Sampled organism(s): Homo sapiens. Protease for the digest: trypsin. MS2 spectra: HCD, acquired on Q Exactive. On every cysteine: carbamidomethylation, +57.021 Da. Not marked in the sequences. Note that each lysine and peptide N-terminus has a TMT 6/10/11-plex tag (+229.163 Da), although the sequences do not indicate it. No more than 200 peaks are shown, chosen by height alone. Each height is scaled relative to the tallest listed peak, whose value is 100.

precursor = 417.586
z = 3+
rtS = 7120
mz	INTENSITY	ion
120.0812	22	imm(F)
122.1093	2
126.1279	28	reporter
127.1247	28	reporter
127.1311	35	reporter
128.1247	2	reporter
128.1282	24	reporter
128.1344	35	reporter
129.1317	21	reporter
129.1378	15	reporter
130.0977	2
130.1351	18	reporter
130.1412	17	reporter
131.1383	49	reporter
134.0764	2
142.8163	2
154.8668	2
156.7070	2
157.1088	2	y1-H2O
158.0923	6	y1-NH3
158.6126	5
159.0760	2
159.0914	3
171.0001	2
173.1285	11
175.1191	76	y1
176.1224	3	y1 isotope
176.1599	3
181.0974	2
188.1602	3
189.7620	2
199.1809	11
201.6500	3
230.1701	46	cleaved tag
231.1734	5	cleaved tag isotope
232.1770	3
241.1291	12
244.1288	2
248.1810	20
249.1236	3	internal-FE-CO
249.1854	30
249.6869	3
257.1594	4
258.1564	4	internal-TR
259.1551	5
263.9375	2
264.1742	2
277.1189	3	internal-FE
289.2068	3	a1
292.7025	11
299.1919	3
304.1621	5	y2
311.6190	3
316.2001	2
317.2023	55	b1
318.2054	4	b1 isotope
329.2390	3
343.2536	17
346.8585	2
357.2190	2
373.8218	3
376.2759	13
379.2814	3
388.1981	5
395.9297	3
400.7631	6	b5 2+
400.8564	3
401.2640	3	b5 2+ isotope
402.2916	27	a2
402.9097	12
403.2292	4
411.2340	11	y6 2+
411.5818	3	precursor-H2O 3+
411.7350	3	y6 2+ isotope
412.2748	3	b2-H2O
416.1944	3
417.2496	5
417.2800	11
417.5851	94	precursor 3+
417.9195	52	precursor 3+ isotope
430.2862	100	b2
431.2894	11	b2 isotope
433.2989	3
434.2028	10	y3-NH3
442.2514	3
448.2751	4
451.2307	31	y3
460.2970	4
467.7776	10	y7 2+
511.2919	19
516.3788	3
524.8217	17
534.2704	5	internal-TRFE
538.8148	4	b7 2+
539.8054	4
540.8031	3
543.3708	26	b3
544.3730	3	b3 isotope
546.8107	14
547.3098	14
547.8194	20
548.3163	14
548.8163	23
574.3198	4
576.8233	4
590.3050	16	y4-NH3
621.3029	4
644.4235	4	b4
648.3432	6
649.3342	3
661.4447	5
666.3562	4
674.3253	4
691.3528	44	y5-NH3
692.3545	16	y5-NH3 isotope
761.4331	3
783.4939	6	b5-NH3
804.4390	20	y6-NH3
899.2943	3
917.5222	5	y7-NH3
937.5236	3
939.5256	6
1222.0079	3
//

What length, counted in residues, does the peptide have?
Residue count: 8.

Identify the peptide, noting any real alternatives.
* SLITRFER 0.99